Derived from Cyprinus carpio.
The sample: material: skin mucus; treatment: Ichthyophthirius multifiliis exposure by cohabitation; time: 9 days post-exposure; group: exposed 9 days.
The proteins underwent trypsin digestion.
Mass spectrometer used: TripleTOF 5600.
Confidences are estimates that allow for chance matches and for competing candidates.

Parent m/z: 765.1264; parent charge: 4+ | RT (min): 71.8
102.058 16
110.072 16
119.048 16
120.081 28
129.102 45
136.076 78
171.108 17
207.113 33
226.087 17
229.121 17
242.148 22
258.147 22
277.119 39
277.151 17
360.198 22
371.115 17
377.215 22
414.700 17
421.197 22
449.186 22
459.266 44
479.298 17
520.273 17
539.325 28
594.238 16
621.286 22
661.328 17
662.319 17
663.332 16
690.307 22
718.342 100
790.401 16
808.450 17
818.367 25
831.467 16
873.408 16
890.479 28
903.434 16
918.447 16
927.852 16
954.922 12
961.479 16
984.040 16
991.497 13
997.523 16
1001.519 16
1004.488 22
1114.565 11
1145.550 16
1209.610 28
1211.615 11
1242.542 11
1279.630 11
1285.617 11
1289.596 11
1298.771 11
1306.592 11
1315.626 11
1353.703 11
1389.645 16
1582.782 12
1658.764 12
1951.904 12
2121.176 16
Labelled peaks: 360.198 (y3); 459.266 (y4); 661.328 (y6); 718.342 (y7); 1306.592 (y12); 242.148 (b3); 1209.610 (b11); 414.700 (y8-H2O++); 120.081 (F immonium); 136.076 (Y immonium)
Call: GIAYLEFKSEAIAEKTMEEAQGSDVQGR
ID confidence: strong
Other possibilities: nothing close
Precursor mass error: +0.1 ppm; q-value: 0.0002; Order taken from the database: G1-A3, Y4-A11, I12-T16, M17-Q21, S23-D24, Q26-R28